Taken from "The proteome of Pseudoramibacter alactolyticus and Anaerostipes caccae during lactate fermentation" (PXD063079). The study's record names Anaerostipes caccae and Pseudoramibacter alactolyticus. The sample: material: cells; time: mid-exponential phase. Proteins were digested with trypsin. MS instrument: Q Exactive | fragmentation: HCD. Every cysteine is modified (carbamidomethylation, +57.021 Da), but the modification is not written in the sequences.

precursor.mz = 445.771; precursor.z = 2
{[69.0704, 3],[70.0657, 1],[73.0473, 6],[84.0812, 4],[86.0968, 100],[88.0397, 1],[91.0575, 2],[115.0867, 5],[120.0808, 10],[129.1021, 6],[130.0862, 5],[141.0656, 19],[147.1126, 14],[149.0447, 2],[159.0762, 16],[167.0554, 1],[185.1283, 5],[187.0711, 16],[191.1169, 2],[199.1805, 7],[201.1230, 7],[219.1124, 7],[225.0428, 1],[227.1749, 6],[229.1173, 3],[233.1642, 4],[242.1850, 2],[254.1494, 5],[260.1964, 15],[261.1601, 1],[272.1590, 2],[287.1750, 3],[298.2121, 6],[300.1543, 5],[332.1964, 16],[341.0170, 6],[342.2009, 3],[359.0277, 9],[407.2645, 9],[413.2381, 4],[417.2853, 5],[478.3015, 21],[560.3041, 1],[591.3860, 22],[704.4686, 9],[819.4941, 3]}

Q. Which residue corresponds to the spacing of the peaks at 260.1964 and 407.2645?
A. gap=147.0681; residue=phenylalanine (F); residue mass=147.0684

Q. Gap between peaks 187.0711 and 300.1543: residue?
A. The difference is 113.0832, which corresponds to leucine or isoleucine (L/I), residue mass 113.0841.

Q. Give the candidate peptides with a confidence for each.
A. ADILAFIK, secure

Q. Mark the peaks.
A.
ion	m/z
imm(K-NH3)	84.0812
imm(L/I)	86.0968
imm(D)	88.0397
imm(F)	120.0808
y1-H2O+	129.1021
y1-NH3+	130.0862
y1+	147.1126
a2+	159.0762
internal-LA	185.1283
b2+	187.0711
internal-AF-CO	191.1169
internal-IL-CO	199.1805
internal-DI-CO	201.1230
internal-AF	219.1124
internal-IL	227.1749
internal-DI	229.1173
internal-FI-CO	233.1642
y2-H2O+	242.1850
y2+	260.1964
internal-FI	261.1601
a3+	272.1590
internal-ILA	298.2121
b3+	300.1543
internal-LAF	332.1964
internal-DIL	342.2009
y3+	407.2645
b4+	413.2381
y4+	478.3015
y5+	591.3860
y6+	704.4686
y7+	819.4941

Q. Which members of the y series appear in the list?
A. y1, y2, y3, y4, y5, y6 and y7.